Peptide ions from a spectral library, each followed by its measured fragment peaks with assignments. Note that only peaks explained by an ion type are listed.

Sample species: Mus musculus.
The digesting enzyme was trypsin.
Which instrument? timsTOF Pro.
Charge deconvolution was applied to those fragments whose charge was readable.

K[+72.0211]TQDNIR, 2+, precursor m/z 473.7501
274.1760 ... 7 (a(2))
284.1581 ... 2 (b(2)-H2O)
288.2018 ... 2 (y(2))
302.1698 ... 10 (b(2))
402.2444 ... 9 (y(3))
412.2173 ... 4 (b(3)-H2O)
430.2294 ... 4 (b(3))
517.2708 ... 23 (y(4))
545.2556 ... 6 (b(4))
627.3175 ... 3 (y(5)-H2O)
628.3039 ... 11 (y(5)-NH3)
645.3292 ... 100 (y(5))
659.2957 ... 3 (b(5))
728.3607 ... 10 (y(6)-H2O)
744.3868 ... 1 (a(6))
746.3771 ... 75 (y(6))
755.3592 ... 1 (b(6)-NH3)
772.3824 ... 6 (b(6))
Confidence: 90%

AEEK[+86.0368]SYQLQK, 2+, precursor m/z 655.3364
275.1696 ... 1 (y(2))
516.2695 ... 2 (a(4))
516.3157 ... 1 (y(4))
544.2623 ... 10 (b(4))
631.2869 ... 3 (b(5))
679.3764 ... 7 (y(5))
766.4083 ... 24 (y(6))
922.4154 ... 3 (b(7))
923.4181 ... 3 (b(7) M+1)
980.5408 ... 13 (y(7))
1035.4919 ... 2 (b(8))
1091.5677 ... 4 (y(8)-H2O)
1109.5865 ... 19 (y(8))
1220.6068 ... 2 (y(9)-H2O)
1309.6649 ... 100 (parent)
Confidence: 90%